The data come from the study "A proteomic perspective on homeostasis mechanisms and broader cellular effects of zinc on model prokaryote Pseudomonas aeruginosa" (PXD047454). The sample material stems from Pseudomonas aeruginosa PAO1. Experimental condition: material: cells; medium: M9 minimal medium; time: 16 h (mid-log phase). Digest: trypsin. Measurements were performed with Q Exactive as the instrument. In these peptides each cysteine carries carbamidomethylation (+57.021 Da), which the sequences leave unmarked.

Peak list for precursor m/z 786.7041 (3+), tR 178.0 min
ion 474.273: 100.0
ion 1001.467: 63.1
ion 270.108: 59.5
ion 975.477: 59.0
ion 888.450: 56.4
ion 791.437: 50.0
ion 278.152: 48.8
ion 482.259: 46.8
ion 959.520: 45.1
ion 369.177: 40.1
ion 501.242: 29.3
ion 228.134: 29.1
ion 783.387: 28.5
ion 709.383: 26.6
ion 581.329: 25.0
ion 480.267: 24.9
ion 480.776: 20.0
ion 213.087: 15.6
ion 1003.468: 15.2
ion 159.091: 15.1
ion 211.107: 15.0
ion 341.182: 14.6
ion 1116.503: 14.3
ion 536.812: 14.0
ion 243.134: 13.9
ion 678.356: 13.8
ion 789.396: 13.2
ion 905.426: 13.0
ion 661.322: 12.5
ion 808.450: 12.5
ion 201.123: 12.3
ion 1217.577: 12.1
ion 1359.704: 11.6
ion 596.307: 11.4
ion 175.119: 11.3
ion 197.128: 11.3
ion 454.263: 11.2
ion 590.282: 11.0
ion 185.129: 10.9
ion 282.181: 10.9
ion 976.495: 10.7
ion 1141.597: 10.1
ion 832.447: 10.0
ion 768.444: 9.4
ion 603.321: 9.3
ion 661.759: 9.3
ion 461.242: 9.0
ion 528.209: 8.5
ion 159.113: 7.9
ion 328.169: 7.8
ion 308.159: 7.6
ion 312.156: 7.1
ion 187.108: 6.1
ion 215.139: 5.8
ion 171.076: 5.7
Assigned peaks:
immonium W: 159.091
b2-NH3: 211.107
b2: 228.134
int. PGD: 270.108
y2: 278.152
b3-NH3: 308.159
int. PVM: 328.169
int. PGDV: 369.177
y4: 474.273
int. PGDVL: 482.259
y8++: 501.242
int. PDWE: 528.209
int. PGDVLV: 581.329
b6: 596.307
y5: 603.321
b7: 709.383
y6: 789.396
b8-NH3: 791.437
b8: 808.450
y8: 1001.467
y9: 1116.503
Best hit: VQPGDVLVSDMTDPDWEPVMK
Certainty: 0.99
Elemental formula: C103H160N24O35S2
Monoisotopic mass: 2357.0919 Da
Error: -0.6 ppm
Bond coverage: 10 of 20
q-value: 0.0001
Species: Pseudomonas aeruginosa
Precursor neutral mass: 2357.090 Da